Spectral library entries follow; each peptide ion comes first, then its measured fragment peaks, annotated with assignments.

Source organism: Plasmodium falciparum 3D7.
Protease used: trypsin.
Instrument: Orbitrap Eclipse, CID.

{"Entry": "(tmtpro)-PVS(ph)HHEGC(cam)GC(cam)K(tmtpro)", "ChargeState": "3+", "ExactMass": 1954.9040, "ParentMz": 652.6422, "ions": [[181.582, 10], [267.109, 5, "int HE"], [305.215, 4, "intact tag"], [388.289, 7], [408.744, 23], [422.742, 40, "b5-H3PO4++"], [451.321, 29, "y1"], [471.730, 6, "b5++"], [473.265, 10], [473.342, 5, "a2"], [478.258, 6], [487.263, 86, "b6-H3PO4++"], [490.842, 5], [501.337, 16, "b2"], [507.738, 7, "y6++"], [515.774, 23, "b7-H3PO4++"], [518.363, 21], [536.251, 11, "b6++"], [550.284, 8], [558.257, 8], [567.262, 8, "y7-H2O++"], [570.358, 19, "b3-H3PO4"], [576.267, 99, "y7++"], [581.792, 11], [583.644, 16], [589.647, 15], [595.789, 24, "b8-H3PO4++"], [603.875, 10], [607.977, 5], [608.308, 9], [610.652, 4], [611.352, 16, "y2"], [613.980, 13], [625.987, 19], [631.363, 9], [644.352, 11], [644.797, 17, "y8++"], [661.789, 11], [668.373, 40, "y3"], [679.308, 9, "y9-H3PO4++"], [679.423, 13], [690.318, 5], [704.316, 10, "b10-H3PO4++"], [707.417, 88, "b4-H3PO4"], [713.321, 9], [725.428, 6], [777.369, 7], [813.386, 5], [813.886, 6], [814.890, 10], [828.404, 20, "y4"], [840.396, 10], [842.402, 6], [842.903, 8], [844.476, 16, "b5-H3PO4"], [848.408, 16], [848.906, 50], [849.404, 67], [851.410, 51], [885.425, 100, "y5"], [898.392, 6], [900.901, 6], [996.457, 13, "y6-H2O"], [1014.468, 49, "y6"]]}
Reliability: 99%

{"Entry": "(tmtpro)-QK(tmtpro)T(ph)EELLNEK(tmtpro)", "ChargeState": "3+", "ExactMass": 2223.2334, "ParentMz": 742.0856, "ions": [[388.290, 10], [392.248, 39], [451.321, 71, "y1"], [474.811, 60, "b3-H3PO4++"], [539.333, 27, "b4-H3PO4++"], [562.355, 10, "y2-H2O"], [580.364, 39, "y2"], [603.854, 39, "b5-H3PO4++"], [614.385, 20], [640.837, 20], [646.401, 10], [652.843, 32, "b5++"], [653.343, 41, "b5++ M+1"], [660.396, 57, "b6-H3PO4++"], [660.898, 70, "b6-H3PO4++ M+1"], [670.387, 18], [675.347, 19], [677.385, 11, "y3-NH3"], [694.408, 83, "y3"], [695.890, 10], [715.433, 19], [715.765, 79], [716.939, 17, "b7-H3PO4++"], [717.439, 27, "b7-H3PO4++ M+1"], [717.882, 13], [718.135, 30], [718.385, 15], [722.950, 19], [723.156, 31], [723.359, 16], [729.381, 11], [731.885, 14], [756.879, 12], [757.381, 13], [765.929, 23, "b7++"], [766.429, 41, "b7++ M+1"], [773.961, 14, "b8-H3PO4++"], [774.460, 29], [807.492, 45, "y4"], [822.947, 11, "b8++"], [823.449, 19, "b8++ M+1"], [838.483, 12, "b9-H3PO4++"], [838.984, 33], [847.486, 20], [848.000, 25], [887.471, 15, "b9++"], [887.972, 22, "y9-NH3++"], [912.035, 14], [912.520, 16], [920.576, 35, "y5"], [948.054, 10], [949.557, 19], [974.563, 13], [975.062, 21], [975.557, 27], [982.578, 12], [983.076, 39], [983.573, 71], [984.071, 100], [998.560, 17], [1032.065, 15], [1049.617, 19, "y6"], [1178.661, 19, "y7"], [1179.664, 25, "y7 M+1"]]}
Reliability: 99%

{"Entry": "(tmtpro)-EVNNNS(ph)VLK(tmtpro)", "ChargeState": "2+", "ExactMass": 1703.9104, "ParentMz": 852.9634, "ions": [[305.214, 3, "intact tag"], [388.288, 4], [434.257, 20, "b1"], [451.320, 39, "y1"], [533.326, 16, "b2"], [564.404, 25, "y2"], [647.369, 12, "b3"], [663.472, 20, "y3"], [732.494, 17, "y4-H3PO4"], [761.412, 12, "b4"], [781.467, 3], [786.456, 13], [787.440, 7], [787.770, 10], [788.104, 3], [789.976, 5], [794.968, 44], [795.462, 100], [812.979, 42], [814.404, 3], [814.737, 3], [820.082, 14], [820.412, 25], [820.749, 10], [828.409, 3], [828.655, 3], [830.464, 3, "y4"], [835.444, 12], [843.956, 3, "precursor-H2O++"], [844.449, 5, "precursor-NH3++"], [846.537, 5, "y5-H3PO4"], [875.454, 19, "b5"], [944.478, 20, "b6-H3PO4"], [960.580, 6, "y6-H3PO4"], [1026.517, 3], [1043.544, 26, "b7-H3PO4"], [1057.599, 3], [1058.563, 4, "y6"], [1074.622, 15, "y7-H3PO4"], [1139.603, 4], [1156.630, 24, "b8-H3PO4"], [1172.599, 7, "y7"], [1173.690, 12, "y8-H3PO4"], [1174.660, 5], [1237.578, 4, "b8-NH3"], [1254.607, 20, "b8"], [1271.664, 6, "y8"], [1302.734, 4], [1375.773, 3], [1377.775, 5], [1428.788, 4], [1429.783, 6], [1433.797, 3], [1434.799, 6], [1445.806, 17], [1446.805, 27], [1449.817, 10], [1451.819, 13], [1452.821, 26], [1475.772, 3], [1543.781, 4], [1544.783, 6], [1549.794, 4], [1550.797, 6]]}
Reliability: 99%